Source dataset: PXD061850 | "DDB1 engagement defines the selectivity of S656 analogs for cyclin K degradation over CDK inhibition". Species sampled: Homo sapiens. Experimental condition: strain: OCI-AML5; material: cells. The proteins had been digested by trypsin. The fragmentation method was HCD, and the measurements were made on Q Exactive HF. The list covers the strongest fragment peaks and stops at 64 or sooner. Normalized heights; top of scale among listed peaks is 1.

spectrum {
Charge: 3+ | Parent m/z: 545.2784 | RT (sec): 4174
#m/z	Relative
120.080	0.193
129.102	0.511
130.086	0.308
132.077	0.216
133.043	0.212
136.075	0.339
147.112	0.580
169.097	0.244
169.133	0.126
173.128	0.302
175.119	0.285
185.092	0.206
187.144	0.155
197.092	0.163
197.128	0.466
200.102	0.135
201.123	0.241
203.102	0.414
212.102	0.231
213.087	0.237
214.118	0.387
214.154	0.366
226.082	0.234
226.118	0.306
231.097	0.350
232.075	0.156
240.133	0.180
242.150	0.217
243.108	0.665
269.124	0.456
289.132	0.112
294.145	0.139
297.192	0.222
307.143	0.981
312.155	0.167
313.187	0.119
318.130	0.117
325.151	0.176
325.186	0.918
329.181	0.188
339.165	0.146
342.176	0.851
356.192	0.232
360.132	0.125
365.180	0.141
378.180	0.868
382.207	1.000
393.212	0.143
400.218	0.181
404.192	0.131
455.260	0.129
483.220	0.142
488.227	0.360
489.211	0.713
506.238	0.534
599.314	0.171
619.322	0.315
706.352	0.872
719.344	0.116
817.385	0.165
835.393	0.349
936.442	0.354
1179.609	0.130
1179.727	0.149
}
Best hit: VNQIGSVTESLQAC[+57.0215]K (70%) or VNQIGSVTESIQAC[+57.0215]K (25%)
These differ only by I and L, which have the same mass.
Annotated peaks (first sequence): 147.112 y1, 307.143 y2, 378.180 y3, 506.238 y4, 619.322 y5, 706.352 y6, 835.393 y7, 936.442 y8, 214.118 b2, 342.176 b3, 455.260 b4, 599.314 b6, 129.102 y1-H2O, 130.086 y1-NH3, 289.132 y2-H2O, 488.227 y4-H2O, 489.211 y4-NH3, 817.385 y7-H2O, 197.092 b2-NH3, 325.151 b3-NH3, 313.187 internal-LQA, 318.130 internal-TES, 329.181 internal-SLQ, 356.192 internal-NQI, 360.132 internal-QAC[+57.0215], 400.218 internal-SLQA, 133.043 immonium C(cam)